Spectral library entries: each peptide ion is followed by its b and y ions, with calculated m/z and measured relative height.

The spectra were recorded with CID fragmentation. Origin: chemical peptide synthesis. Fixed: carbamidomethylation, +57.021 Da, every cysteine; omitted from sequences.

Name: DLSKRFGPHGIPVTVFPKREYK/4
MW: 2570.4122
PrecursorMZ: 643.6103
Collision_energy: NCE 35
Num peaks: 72
199.11 1 y4^3
220.11 1 y3^2
229.12 4 b2
249.81 1 b6^3
274.16 1 y6^3
298.16 3 y4^2
301.17 1 b8^3
310.18 17 y2
316.15 2 b3
323.18 1 y7^3
346.85 5 b9^3
356.21 1 y8^3
362.21 1 y5^2
365.86 1 b10^3
374.21 1 b6^2
389.89 1 y9^3
402.72 5 b7^2
410.74 21 y6^2
435.91 2 b12^3
439.22 2 y3
444.25 1 b4
451.25 1 b8^2
455.26 2 y11^3
484.27 11 y7^2
502.61 7 b14^3
519.78 13 b9^2
533.81 6 y8^2
535.64 3 b15^3
548.29 18 b10^2
557.65 6 y14^3
584.33 8 y9^2
584.66 8 b16^3
595.32 18 y4
600.35 10 b5
604.83 100 b11^2
609.01 10 y16^3
617.01 9 b17^3
633.86 4 y10^2
653.36 3 b12^2
658.03 9 y17^3
659.71 4 b18^3
682.39 66 y11^2
702.89 17 b13^2
710.07 14 y18^3
723.41 11 y5
738.93 25 y12^2
747.41 16 b6
753.41 46 b14^2
754.76 84 b20^3
767.44 41 y13^2
781.77 74 y20^3
802.95 73 b15^2
804.44 23 b7
819.47 4 y21^3
820.47 75 y6
835.97 6 y14^2
876.48 38 b16^2
884.50 3 y15^2
901.49 7 b8
967.54 18 y7
986.54 2 y17^2
1038.55 2 b9
1064.59 1 y18^2
1066.60 4 y8
1095.57 1 b10
1128.64 1 y19^2
1131.63 1 b20^2
1167.65 3 y9
1172.16 1 y20^2
1208.65 8 b11
1228.70 1 y21^2
1266.72 1 y10

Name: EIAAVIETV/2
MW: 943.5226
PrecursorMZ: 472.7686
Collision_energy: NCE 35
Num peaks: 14
219.13 19 y2
243.13 6 b2
314.17 5 b3
348.18 52 y3
385.21 17 b4
461.26 100 y4
484.28 68 b5
560.33 16 y5
597.36 100 b6
631.37 4 y6
702.40 5 y7
726.40 28 b7
815.49 2 y8
827.45 31 b8

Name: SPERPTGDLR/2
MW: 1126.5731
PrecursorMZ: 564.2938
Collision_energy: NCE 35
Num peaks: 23
175.12 3 y1
185.09 1 b2
281.15 1 y5^2
284.15 1 b5^2
288.20 71 y2
314.13 1 b3
329.68 1 y6^2
363.18 1 b7^2
403.23 2 y3
407.73 3 y7^2
420.70 1 b8^2
460.25 1 y4
470.24 2 b4
472.25 1 y8^2
477.24 1 b9^2
567.29 1 b5
658.35 2 y6
668.34 1 b6
725.36 2 b7
814.45 1 y7
840.38 100 b8
943.50 1 y8
953.47 2 b9